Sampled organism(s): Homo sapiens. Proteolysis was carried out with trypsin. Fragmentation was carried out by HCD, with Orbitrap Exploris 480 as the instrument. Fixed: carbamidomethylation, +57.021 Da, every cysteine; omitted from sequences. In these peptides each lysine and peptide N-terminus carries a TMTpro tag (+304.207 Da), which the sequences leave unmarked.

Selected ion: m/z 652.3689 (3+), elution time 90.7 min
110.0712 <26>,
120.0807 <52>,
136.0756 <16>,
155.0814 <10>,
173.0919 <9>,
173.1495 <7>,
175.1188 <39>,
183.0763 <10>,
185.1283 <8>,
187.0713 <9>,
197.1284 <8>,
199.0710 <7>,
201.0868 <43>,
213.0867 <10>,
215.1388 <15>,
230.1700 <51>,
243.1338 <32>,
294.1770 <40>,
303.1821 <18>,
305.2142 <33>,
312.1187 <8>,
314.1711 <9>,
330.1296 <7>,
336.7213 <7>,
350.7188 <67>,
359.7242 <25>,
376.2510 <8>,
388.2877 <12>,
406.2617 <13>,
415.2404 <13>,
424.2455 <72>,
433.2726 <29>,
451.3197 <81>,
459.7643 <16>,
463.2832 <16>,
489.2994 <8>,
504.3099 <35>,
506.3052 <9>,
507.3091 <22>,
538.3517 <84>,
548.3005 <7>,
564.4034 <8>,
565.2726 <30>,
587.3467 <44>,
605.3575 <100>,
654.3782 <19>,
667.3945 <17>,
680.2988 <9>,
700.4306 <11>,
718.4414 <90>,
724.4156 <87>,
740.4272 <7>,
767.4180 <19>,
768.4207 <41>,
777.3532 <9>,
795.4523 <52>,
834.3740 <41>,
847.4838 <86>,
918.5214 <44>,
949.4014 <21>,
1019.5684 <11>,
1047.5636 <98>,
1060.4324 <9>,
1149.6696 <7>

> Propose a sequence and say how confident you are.
QATLEAEIAGESK
Probability correct: 0.99

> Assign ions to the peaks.
451.3197 = y1, 538.3517 = y2, 667.3945 = y3, 724.4156 = y4, 795.4523 = y5, 433.2726 = b1, 504.3099 = b2, 605.3575 = b3, 718.4414 = b4, 847.4838 = b5, 918.5214 = b6, 1047.5636 = b7, 1019.5684 = y7-18, 587.3467 = b3-18, 700.4306 = b4-18, 155.0814 = internal-AT-18, 173.0919 = internal-AT, 183.0763 = internal-EA-18, 185.1283 = internal-IA, 187.0713 = internal-GE, 197.1284 = internal-TL-18, 201.0868 = internal-EA, 215.1388 = internal-TL, 243.1338 = internal-LE, 312.1187 = internal-EAE-18, 314.1711 = internal-LEA, 330.1296 = internal-EAE, 305.2142 = cleaved tag

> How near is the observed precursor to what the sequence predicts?
The calculated m/z is 652.3695, so the error is -1.0 ppm.